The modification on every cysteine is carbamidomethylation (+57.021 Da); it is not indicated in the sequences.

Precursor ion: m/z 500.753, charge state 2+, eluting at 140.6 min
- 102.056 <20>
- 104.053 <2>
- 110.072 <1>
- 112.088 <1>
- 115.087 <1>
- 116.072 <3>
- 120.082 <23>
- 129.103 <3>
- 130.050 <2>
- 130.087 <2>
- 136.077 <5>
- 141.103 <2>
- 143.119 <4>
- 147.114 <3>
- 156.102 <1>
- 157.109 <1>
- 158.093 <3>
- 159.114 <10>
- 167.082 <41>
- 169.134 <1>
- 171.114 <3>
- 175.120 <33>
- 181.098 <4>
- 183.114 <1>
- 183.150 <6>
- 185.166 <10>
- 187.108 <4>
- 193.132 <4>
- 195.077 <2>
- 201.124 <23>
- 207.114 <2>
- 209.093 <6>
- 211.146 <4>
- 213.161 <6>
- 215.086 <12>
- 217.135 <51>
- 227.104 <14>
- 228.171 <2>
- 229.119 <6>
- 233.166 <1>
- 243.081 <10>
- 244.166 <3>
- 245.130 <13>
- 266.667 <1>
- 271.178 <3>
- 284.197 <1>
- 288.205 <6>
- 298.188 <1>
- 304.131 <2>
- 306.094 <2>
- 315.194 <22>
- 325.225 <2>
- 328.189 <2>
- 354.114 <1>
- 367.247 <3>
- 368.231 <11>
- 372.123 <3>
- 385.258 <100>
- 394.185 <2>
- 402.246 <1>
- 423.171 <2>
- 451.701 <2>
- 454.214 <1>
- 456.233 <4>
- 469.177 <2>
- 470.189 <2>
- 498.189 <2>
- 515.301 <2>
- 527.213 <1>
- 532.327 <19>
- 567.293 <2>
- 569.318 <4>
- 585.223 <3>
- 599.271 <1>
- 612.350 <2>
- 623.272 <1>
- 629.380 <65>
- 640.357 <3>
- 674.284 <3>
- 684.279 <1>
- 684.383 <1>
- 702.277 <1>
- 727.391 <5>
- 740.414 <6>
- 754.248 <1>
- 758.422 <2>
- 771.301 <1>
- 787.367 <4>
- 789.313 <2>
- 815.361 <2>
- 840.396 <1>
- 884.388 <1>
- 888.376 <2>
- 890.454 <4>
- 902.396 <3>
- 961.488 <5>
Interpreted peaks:
| m/z | ion |
|---|---|
| 175.120 | y1+ +R |
| 288.205 | y2+ +L |
| 385.258 | y3+ +P |
| 532.327 | y4+ +F |
| 266.667 | y4++ |
| 629.380 | y5+ +P |
| 315.194 | y5++ |
| 758.422 | y6+ +E |
| 243.081 | b2+ +(-17.03)-QM |
| 372.123 | b3+ +E |
| 469.177 | b4+ +P |
| 157.109 | y1-H2O+ |
| 158.093 | y1-NH3+ |
| 271.178 | y2-NH3+ |
| 367.247 | y3-H2O+ |
| 368.231 | y3-NH3+ |
| 515.301 | y4-NH3+ |
| 612.350 | y5-NH3+ |
| 740.414 | y6-H2O+ |
| 354.114 | b3-H2O+ |
| 215.086 | a2+ |
| 183.150 | int(PL-CO) |
| 209.093 | int(EP-H2O) |
| 211.146 | int(PL) |
| 217.135 | int(PF-CO) |
| 227.104 | int(EP) |
| 245.130 | int(PF) |
| 102.056 | imm E |
| 104.053 | imm M |
| 112.088 | imm R-NH3 |
| 120.082 | imm F |
Proposed sequence: (-17.03)-QMEPFPLR
Estimated probability: 0.99
Protein match: Peptide deformylase, mitochondrial (PDF, Q9HBH1)
Species: Homo sapiens
Order not shown by the fragments: Q1-M2

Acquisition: Taxonomy: Homo sapiens. The sample: method: Q Exactive, LC-MS/MS. Cleaved with trypsin. Ions fragmented via HCD.